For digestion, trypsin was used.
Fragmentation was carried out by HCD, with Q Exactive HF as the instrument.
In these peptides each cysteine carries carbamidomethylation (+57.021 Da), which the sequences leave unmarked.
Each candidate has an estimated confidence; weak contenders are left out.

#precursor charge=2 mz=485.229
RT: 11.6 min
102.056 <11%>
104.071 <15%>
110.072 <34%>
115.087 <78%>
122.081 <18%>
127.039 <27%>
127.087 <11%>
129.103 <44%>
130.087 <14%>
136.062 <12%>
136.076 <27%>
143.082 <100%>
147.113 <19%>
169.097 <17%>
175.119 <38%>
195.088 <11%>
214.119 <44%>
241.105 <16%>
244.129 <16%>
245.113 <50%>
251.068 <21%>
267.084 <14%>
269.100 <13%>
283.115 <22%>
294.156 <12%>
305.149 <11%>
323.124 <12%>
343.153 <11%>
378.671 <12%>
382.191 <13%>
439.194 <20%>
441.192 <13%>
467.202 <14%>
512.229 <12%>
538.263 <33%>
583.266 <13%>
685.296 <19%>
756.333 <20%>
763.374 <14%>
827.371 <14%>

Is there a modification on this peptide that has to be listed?
Yes, it bears oxidation on M5.

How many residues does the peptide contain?
10 residues in total.

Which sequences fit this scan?
AAAAM[+15.9949]VGHPE 99%

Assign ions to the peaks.
102.056: E immonium, 110.072: H immonium, 115.087: a2, 143.082: b2, 195.088: int. GH, 214.119: b3, 245.113: y2, 294.156: int. VGH, 343.153: y6^2+, 378.671: y7^2+, 439.194: y4, 441.192: int. M[+15.9949]VGH, 538.263: y5, 685.296: y6, 756.333: y7, 763.374: y8-CH4SO, 827.371: y8

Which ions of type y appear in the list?
y2, y4, y5, y6, y7 and y8.